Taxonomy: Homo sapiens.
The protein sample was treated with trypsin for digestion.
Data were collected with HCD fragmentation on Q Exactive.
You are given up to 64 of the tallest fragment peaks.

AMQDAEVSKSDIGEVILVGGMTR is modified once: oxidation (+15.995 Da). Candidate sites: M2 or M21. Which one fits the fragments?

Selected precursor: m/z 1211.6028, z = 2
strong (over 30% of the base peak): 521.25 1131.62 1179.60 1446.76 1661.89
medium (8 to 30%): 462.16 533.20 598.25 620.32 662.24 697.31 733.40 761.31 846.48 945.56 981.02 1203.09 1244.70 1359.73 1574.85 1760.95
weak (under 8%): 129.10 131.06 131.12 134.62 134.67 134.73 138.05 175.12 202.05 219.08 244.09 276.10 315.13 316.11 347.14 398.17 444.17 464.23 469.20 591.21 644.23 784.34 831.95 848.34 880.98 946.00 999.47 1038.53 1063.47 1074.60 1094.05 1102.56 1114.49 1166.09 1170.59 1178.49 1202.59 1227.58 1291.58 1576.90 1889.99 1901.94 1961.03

Site = M2; peptide = AM(ox)QDAEVSKSDIGEVILVGGMTR. The ion evidence from y5 at 521.25, y14 at 1446.76 and y16 at 1661.89 matches a modified M2 and not a modification on M21.

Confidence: 99%
Fragment ions:
175.12	y1
219.08	b2
244.09	internal QD
276.10	internal M(ox)Q
315.13	internal QDA
316.11	internal DAE
347.14	b3
398.17	b4-CH4SO
444.17	internal QDAE
462.16	b4
464.23	y4
469.20	b5-CH4SO
521.25	y5
533.20	b5
598.25	b6-CH4SO
620.32	y6
644.23	b6-H2O
662.24	b6
697.31	b7-CH4SO
733.40	y7
761.31	b7
784.34	b8-CH4SO
846.48	y8
848.34	b8
880.98	y17(2+)
945.56	y9
981.02	y19(2+)
999.47	b10-CH4SO
1038.53	y20(2+)
1063.47	b10
1074.60	y10
1094.05	y21-NH3(2+)
1102.56	y21(2+)
1114.49	b11-CH4SO
1131.62	y11
1178.49	b11
1179.60	parent-CH4SO(2+)
1202.59	parent-H2O(2+)
1203.09	parent-NH3(2+)
1227.58	b12-CH4SO
1244.70	y12
1291.58	b12
1359.73	y13
1446.76	y14
1574.85	y15
1661.89	y16
1760.95	y17
1889.99	y18
1901.94	b18
1961.03	y19